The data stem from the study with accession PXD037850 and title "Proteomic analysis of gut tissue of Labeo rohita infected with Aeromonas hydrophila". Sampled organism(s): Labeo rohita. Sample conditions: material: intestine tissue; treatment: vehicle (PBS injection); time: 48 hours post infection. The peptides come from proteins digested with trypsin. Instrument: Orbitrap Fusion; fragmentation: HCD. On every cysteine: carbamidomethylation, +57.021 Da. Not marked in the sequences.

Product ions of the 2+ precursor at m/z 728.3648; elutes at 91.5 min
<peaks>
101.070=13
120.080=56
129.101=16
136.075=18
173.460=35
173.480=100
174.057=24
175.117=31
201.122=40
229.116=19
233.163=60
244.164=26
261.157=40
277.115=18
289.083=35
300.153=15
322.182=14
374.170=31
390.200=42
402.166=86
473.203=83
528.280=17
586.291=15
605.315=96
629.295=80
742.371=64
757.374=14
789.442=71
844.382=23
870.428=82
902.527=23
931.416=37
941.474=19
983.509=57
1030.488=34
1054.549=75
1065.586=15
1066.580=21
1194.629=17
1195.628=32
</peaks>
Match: [Acetyl]-MDIAIQHPWFR
ID confidence: 0.99
Alternative assignments: none in contention
Mods: acetylation on the N-terminus | Molecular formula: C68H98N18O16S | Calculated monoisotopic mass: 1454.7129 Da | Share of listed intensity explained: 49% | Backbone bonds with an ion: 9 of 10 | Stretches of unproven order: P8-W9
Peak identities:
<peaks>
101.070=13 (imm. Q)
120.080=56 (imm. F)
129.101=16 (none)
136.075=18 (none)
173.460=35 (none)
173.480=100 (none)
174.057=24 (b1)
175.117=31 (y1)
201.122=40 (none)
229.116=19 (none)
233.163=60 (none)
244.164=26 (none)
261.157=40 (none)
277.115=18 (none)
289.083=35 (b2)
300.153=15 (DIA internal)
322.182=14 (y2)
374.170=31 (a3)
390.200=42 (none)
402.166=86 (b3)
473.203=83 (b4)
528.280=17 (none)
586.291=15 (b5)
605.315=96 (y4)
629.295=80 (none)
742.371=64 (y5)
757.374=14 (none)
789.442=71 (none)
844.382=23 (none)
870.428=82 (y6)
902.527=23 (none)
931.416=37 (none)
941.474=19 (none)
983.509=57 (y7)
1030.488=34 (none)
1054.549=75 (y8)
1065.586=15 (none)
1066.580=21 (none)
1194.629=17 (none)
1195.628=32 (none)
</peaks>
Likely co-fragmented peptide: EVLGSVLDQIVVSSQPNGADR (3+, m/z 728.38): b2 229.116, y6 629.295, y8 844.382, y9 931.416, y10 1030.488